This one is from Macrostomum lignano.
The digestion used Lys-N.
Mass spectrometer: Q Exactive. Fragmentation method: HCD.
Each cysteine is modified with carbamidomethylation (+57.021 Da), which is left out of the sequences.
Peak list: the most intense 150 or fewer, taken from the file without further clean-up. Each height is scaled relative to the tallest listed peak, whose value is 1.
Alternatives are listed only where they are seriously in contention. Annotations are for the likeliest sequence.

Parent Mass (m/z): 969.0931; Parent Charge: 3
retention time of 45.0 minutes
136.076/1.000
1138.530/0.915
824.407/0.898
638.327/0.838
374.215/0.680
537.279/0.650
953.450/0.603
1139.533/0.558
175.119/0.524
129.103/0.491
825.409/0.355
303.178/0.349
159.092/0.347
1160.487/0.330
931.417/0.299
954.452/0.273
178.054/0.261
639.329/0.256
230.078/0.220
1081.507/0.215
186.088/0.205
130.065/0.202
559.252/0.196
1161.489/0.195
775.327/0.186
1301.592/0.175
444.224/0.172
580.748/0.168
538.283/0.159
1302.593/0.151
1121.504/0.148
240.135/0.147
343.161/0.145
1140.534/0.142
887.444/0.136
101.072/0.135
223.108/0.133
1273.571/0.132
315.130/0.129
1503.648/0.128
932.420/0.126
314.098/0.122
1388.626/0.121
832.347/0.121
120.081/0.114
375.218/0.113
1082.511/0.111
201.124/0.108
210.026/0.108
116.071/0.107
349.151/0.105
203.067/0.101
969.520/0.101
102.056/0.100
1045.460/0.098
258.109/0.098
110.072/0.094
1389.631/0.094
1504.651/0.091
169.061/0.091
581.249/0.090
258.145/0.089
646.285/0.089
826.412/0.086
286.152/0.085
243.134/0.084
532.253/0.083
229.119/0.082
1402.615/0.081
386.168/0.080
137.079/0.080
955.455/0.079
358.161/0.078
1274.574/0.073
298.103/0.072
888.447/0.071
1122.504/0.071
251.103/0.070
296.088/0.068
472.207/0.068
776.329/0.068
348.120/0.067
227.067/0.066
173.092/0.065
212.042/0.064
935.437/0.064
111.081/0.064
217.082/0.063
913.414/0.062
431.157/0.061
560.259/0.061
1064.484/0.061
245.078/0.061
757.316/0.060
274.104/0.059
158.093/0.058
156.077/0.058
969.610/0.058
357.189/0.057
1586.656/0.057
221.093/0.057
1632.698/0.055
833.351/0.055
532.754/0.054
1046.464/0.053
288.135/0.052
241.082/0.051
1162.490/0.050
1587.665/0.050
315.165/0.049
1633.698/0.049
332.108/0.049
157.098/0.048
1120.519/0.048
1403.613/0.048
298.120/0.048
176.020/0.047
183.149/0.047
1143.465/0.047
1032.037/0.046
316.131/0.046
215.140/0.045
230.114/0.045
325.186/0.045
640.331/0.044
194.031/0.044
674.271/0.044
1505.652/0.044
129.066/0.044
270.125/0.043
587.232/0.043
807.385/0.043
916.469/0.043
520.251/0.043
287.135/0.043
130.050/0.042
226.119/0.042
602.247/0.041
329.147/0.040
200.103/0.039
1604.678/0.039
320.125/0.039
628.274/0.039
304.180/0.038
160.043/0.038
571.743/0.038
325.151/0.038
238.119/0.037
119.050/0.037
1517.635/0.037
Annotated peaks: 175.119 -> y1, 303.178 -> y2, 374.215 -> y3, 537.279 -> y4, 638.327 -> y5, 824.407 -> y6, 953.450 -> y7, 1081.507 -> y8, 1138.530 -> y9, 1301.592 -> y10, 1388.626 -> y11, 1503.648 -> y12, 1632.698 -> y13, 258.145 -> b2, 444.224 -> b3, 559.252 -> b4, 646.285 -> b5, 775.327 -> b6, 832.347 -> b7, 931.417 -> b8, 1045.460 -> b9, 1160.487 -> b10, 580.748 -> b10^2+, 1273.571 -> b11, 1402.615 -> b12, 1517.635 -> b13, 1604.678 -> b14, 158.093 -> y1-NH3, 286.152 -> y2-NH3, 357.189 -> y3-NH3, 520.251 -> y4-NH3, 807.385 -> y6-NH3, 935.437 -> y7-H2O, 1064.484 -> y8-NH3, 532.253 -> y8-H2O^2+, 1120.519 -> y9-H2O, 1121.504 -> y9-NH3, 240.135 -> b2-H2O, 628.274 -> b5-H2O, 315.130 -> b5-NH3^2+, 757.316 -> b6-H2O, 913.414 -> b8-H2O, 1143.465 -> b10-NH3, 571.743 -> b10-H2O^2+, 1586.656 -> b14-H2O, 129.103 -> int GV-CO, 157.098 -> int GV, 186.088 -> int GQ, 200.103 -> int AQ, 201.124 -> int DL-CO, 203.067 -> int DS, 215.140 -> int LE-CO, 217.082 -> int SE, 221.093 -> int YG, 223.108 -> int SY-CO, 227.067 -> int ED-H2O, 229.119 -> int DL, 230.078 -> int ND, 230.114 -> int QE-CO, 243.134 -> int LE, 245.078 -> int ED, 251.103 -> int SY, 258.109 -> int QE, 270.125 -> int WT-H2O, 274.104 -> int SEG, 288.135 -> int WT, 298.120 -> int EW-H2O, 314.098 -> int DSE-H2O, 316.131 -> int EW, 329.147 -> int VND, 332.108 -> int DSE, 343.161 -> int NDL, 349.151 -> int YGQ, 358.161 -> int DLE, 386.168 -> int GVND, 431.157 -> int EWD, 472.207 -> int NDLE, 101.072 -> immonium Q, 102.056 -> immonium E, 136.076 -> immonium Y, 159.092 -> immonium W, 137.079 -> immonium Y isotope, 304.180 -> y2 isotope, 375.218 -> y3 isotope, 532.754 -> y8-H2O^2+ isotope, 538.283 -> y4 isotope, 560.259 -> b4 isotope, 581.249 -> b10^2+ isotope, 639.329 -> y5 isotope, 640.331 -> y5 2nd isotope, 776.329 -> b6 isotope, 825.409 -> y6 isotope, 826.412 -> y6 2nd isotope, 833.351 -> b7 isotope, 932.420 -> b8 isotope, 954.452 -> y7 isotope, 955.455 -> y7 2nd isotope, 1046.464 -> b9 isotope, 1082.511 -> y8 isotope, 1122.504 -> y9-NH3 isotope, 1139.533 -> y9 isotope, 1140.534 -> y9 2nd isotope, 1161.489 -> b10 isotope, 1162.490 -> b10 2nd isotope, 1274.574 -> b11 isotope, 1302.593 -> y10 isotope, 1389.631 -> y11 isotope, 1403.613 -> b12 isotope, 1504.651 -> y12 isotope, 1505.652 -> y12 2nd isotope, 1587.665 -> b14-H2O isotope, 1633.698 -> y13 isotope
ID: KEWDSEGVNDLEDSYGQEWTYAQR, probability 99%
Mods: none; Formula: C126H177N33O47; Precursor mass error: +3.4 ppm; Order not shown by the fragments: K1-E2